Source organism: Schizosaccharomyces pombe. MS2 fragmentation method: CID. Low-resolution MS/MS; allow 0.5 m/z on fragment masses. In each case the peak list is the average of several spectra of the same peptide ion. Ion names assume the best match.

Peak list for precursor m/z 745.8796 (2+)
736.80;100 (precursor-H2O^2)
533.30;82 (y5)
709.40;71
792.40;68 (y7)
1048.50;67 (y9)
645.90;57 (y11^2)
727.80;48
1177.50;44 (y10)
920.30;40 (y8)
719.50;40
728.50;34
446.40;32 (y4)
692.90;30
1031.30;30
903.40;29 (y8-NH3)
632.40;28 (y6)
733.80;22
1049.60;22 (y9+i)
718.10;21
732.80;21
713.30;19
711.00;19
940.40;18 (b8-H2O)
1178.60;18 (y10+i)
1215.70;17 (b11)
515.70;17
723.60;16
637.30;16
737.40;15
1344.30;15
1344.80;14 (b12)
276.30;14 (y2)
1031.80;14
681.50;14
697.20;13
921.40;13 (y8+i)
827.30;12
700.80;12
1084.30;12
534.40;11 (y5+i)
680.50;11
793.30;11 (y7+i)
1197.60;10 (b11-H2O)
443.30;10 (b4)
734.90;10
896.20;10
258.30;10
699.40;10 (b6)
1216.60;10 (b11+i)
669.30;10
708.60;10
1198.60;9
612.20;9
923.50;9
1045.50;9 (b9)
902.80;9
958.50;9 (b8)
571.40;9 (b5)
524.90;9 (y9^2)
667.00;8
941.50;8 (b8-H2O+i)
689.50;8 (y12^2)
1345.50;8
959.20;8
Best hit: LSIEQQC(+57.02)VSGIEK
How sure: 0.99
Chemical formula: C62H107N17O23S
Monoisotopic mass: 1489.7446 Da
Explained intensity: 55%
From protein: Protein kinase C-like 1 (pck1, P36582)
Position in protein: 128-140
Species: Schizosaccharomyces pombe
Order not shown by the fragments: G10-I11